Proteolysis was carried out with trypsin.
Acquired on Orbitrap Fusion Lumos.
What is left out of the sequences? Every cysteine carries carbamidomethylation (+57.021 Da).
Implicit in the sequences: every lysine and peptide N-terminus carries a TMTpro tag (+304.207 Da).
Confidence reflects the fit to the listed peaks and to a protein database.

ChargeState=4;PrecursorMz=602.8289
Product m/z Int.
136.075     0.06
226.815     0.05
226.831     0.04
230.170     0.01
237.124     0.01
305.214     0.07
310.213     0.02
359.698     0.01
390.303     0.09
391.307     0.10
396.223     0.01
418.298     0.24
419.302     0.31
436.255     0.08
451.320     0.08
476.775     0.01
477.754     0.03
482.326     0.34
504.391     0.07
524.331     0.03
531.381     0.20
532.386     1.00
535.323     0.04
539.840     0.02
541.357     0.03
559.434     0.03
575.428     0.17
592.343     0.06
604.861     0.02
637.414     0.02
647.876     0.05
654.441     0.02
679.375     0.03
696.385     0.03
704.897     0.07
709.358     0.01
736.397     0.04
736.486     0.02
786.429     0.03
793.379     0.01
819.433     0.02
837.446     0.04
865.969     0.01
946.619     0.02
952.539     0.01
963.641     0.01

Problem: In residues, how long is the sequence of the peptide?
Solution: Residues: 19.

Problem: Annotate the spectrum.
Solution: y8++ at 482.326; b1 at 436.255; y12++ at 704.897; cleaved tag at 305.214; b3 at 592.343; immonium Y at 136.075; y11++ at 647.876; b2 at 535.323; b5 at 736.397; b6 at 837.446; y13++ at 786.429; y12-NH3++ at 696.385; b4 at 679.375; y4 at 541.357; y4-NH3 at 524.331; b6-H2O at 819.433; y9++ at 539.840; y6-NH3 at 736.486; y5-NH3 at 637.414; int. PLV at 310.213; y5 at 654.441; y8-NH3 at 946.619; y8 at 963.641

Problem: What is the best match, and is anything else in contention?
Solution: MVGSGTYNSEDPLVLPIRR - 0.99

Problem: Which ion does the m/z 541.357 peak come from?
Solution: Peak m/z 541.357 -> y4: the last 4 residues (PIRR), charge 1+.